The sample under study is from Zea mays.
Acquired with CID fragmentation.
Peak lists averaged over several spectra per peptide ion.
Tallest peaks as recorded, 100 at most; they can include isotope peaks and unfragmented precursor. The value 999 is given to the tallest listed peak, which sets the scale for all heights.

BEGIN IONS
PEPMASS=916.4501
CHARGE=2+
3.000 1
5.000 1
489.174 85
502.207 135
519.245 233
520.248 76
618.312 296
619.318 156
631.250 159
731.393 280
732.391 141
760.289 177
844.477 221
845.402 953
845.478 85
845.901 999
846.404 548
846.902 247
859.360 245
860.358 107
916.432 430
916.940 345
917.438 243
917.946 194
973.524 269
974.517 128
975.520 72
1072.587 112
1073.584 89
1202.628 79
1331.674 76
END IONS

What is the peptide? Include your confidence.
1. AAPMMEEVELLVDAASR - confident

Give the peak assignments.
y5 519.25, y6 618.31, y7 731.39, y8 844.48, y9 973.52, y10 1072.59, y15^2 845.40, b5 502.21, b6 631.25, b7 760.29, b8 859.36, p^2 916.43, int PMME 489.17, y5 13C 520.25, y6 13C 619.32, y7 13C 732.39, y8 13C 845.48, y15^2 13C 845.90, y15^2 13C2 846.40, y15^2 13C3 846.90, b8 13C 860.36, p^2 13C 916.94, p^2 13C2 917.44, p^2 13C3 917.95, y9 13C 974.52, y9 13C2 975.52, y10 13C 1073.58

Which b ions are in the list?
b5, b6, b7 and b8.